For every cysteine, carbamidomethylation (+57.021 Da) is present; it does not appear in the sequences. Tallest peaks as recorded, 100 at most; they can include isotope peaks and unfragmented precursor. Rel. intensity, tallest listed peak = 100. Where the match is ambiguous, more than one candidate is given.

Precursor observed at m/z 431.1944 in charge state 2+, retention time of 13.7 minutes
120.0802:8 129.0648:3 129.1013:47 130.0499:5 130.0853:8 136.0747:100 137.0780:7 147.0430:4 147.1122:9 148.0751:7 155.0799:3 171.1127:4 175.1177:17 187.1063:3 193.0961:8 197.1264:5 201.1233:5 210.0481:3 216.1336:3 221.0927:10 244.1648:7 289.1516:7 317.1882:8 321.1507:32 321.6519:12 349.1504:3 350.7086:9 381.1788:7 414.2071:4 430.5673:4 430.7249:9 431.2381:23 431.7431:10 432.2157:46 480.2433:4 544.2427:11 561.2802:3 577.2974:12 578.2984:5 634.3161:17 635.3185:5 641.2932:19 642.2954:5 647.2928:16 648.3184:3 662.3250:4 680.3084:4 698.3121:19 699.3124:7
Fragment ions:
129.1013  y1-H2O
130.0853  y1-NH3
136.0747  imm. Y
137.0780  imm. Y iso1
147.1122  y1
155.0799  int GP
193.0961  a2
216.1336  y2-H2O
221.0927  b2
289.1516  y5-CH4SO++
321.1507  y5++
321.6519  y5++ iso1
381.1788  y3
480.2433  y4-CH4SO
544.2427  y4
577.2974  y5-CH4SO
578.2984  y5-CH4SO iso1
634.3161  y6-CH4SO
635.3185  y6-CH4SO iso1
641.2932  y5
642.2954  y5 iso1
680.3084  y6-H2O
698.3121  y6
699.3124  y6 iso1
Possible identities:
1. YGPYM(+15.99)SK: very strong, 99%
Elemental formula: C39H56N8O12S
Precursor mass error: +0.5 ppm
Matched intensity: 63%
Bonds covered: 5 of 6
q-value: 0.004

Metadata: Origin (species): Caenorhabditis elegans. Experimental condition: material: embryos; treatment: heat stress (26 °C); extract: GFP-Trap immunoprecipitation. Digestion was done with trypsin. For these measurements the instrument was Orbitrap Exploris 480 and fragmentation was done by HCD.